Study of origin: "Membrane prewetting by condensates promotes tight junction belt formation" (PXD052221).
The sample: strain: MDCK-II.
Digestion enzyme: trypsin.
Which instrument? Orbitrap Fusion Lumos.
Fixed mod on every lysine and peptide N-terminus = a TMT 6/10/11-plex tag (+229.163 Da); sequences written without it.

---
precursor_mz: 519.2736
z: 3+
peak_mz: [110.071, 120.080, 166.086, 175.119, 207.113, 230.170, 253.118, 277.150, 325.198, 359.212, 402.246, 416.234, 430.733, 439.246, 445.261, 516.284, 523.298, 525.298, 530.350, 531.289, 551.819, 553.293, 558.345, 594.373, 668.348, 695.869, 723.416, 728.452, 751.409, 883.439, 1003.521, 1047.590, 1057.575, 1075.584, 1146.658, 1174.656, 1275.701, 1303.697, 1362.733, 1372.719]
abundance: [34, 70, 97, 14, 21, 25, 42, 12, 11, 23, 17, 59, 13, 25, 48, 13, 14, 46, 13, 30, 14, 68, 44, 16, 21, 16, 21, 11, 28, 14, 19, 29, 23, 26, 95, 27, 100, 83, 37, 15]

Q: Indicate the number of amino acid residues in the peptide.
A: It contains 12 residues.

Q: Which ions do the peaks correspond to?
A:
166.086  y1
253.118  y2
1003.521  y9
359.212  b1
416.234  b2
553.293  b3
277.150  b3^2
439.246  b6^2
1075.584  b8
1174.656  b9
1303.697  b10
695.869  b11^2
430.733  b6-17^2
1057.575  b8-18
1372.719  b11-18
525.298  a3
1047.590  a8
1146.658  a9
1275.701  a10
325.198  PAR internal
523.298  PARPT internal
110.071  H immonium
120.080  F immonium
230.170  whole tag

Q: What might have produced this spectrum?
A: EGHPARPTVESF [almost certain]

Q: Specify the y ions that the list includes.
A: y1, y2 and y9.

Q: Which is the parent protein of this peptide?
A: Plectin (PLEC, A0A8I3N0L9), residues 764 to 775.

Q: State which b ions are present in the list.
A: b1, b2, b3, b6, b8, b9, b10 and b11.

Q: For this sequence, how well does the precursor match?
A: From the calculated m/z, 519.2737, an error of -0.2 ppm follows.